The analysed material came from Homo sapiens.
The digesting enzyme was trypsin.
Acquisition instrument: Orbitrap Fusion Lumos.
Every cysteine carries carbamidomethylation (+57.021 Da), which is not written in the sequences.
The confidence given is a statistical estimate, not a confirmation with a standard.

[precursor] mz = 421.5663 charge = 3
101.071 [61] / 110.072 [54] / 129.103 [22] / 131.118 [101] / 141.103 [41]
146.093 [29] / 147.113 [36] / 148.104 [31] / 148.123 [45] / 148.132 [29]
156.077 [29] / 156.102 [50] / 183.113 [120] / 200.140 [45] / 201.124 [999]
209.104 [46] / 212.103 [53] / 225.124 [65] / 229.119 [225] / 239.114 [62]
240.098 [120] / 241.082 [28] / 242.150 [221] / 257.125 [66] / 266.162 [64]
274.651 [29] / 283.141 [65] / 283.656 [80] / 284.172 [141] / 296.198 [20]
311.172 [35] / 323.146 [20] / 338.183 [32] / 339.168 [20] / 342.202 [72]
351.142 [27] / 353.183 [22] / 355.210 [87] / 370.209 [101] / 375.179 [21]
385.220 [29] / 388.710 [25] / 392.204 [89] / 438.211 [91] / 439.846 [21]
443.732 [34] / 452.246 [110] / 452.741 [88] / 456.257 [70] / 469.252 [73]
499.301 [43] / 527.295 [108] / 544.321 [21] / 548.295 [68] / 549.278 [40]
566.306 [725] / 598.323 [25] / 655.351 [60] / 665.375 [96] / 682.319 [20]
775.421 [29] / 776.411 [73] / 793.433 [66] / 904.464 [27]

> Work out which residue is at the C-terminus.
Lysine (K).

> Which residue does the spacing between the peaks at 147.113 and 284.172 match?
Gap: 137.059 | Match: histidine (H) | Residue mass: 137.059

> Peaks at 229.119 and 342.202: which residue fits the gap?
It works out to 113.083, which fits leucine or isoleucine (L/I) (residue mass 113.084).

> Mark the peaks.
m/z 147.113: y1
m/z 284.172: y2
m/z 355.210: y3
m/z 469.252: y4
m/z 566.306: y5
m/z 283.656: y5²⁺
m/z 665.375: y6
m/z 793.433: y7
m/z 229.119: b2
m/z 342.202: b3
m/z 598.323: b5
m/z 129.103: y1-H2O
m/z 266.162: y2-H2O
m/z 338.183: y3-NH3
m/z 549.278: y5-NH3
m/z 776.411: y7-NH3
m/z 388.710: y7-NH3²⁺
m/z 904.464: y8-NH3
m/z 452.741: y8-NH3²⁺
m/z 201.124: a2
m/z 209.104: int(AH)
m/z 212.103: int(PN)
m/z 242.150: int(LQ)
m/z 257.125: int(QQ)
m/z 283.141: int(PNA)
m/z 311.172: int(VPN)
m/z 323.146: int(NAH)
m/z 370.209: int(LQQ)
m/z 101.071: imm(Q)
m/z 110.072: imm(H)

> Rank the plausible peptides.
DLLQQVPNAHK (0.99)

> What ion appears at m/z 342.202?
The ion observed at m/z 342.202 is b3. It represents the first 3 residues (DLL), charge 1+.

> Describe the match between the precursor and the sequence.
Calculated m/z: 421.5666; error: -0.6 ppm.